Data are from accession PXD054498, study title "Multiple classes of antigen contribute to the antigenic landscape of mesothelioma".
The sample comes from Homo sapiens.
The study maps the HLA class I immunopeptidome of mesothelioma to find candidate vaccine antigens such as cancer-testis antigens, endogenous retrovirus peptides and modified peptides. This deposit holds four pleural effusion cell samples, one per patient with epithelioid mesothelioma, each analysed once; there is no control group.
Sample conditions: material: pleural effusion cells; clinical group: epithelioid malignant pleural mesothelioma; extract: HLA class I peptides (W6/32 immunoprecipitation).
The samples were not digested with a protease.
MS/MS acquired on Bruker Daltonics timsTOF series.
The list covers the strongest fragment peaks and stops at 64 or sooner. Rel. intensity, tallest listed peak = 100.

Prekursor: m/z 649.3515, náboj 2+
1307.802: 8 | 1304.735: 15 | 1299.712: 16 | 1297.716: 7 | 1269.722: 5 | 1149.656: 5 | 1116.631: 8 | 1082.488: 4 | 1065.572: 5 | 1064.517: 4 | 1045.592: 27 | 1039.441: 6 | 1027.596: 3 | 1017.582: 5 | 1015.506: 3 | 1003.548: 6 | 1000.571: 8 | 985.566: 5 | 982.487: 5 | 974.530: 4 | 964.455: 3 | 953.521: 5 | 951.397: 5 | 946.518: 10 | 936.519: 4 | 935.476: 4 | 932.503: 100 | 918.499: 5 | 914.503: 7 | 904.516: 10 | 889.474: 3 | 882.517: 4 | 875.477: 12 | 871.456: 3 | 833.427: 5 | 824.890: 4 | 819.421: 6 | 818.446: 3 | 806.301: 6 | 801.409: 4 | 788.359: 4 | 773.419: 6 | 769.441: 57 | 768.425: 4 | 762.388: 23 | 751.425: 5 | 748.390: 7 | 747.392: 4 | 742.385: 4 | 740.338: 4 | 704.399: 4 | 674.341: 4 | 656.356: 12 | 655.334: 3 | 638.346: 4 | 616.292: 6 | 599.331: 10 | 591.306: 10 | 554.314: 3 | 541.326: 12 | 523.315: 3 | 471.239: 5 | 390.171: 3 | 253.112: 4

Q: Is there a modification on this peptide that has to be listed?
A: No, none to report.

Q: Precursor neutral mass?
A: M = (m/z − 1.00728) × 2 = 1296.688 Da.

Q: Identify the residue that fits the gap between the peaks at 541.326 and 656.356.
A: Gap of 115.030 observed, consistent with residue mass 115.027 for aspartate (D).

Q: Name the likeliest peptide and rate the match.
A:
* AVKELDLYLAY, 0.99

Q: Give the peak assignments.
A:
- y2, 253.11
- ELDL internal, 471.24
- b9++, 523.32
- b5, 541.33
- b6-H2O, 638.35
- b6, 656.36
- b7-H2O, 751.43
- b7, 769.44
- a8, 904.52
- b8-H2O, 914.50
- b8, 932.50
- a9, 1017.58
- b9-H2O, 1027.60
- b9, 1045.59
- b10, 1116.63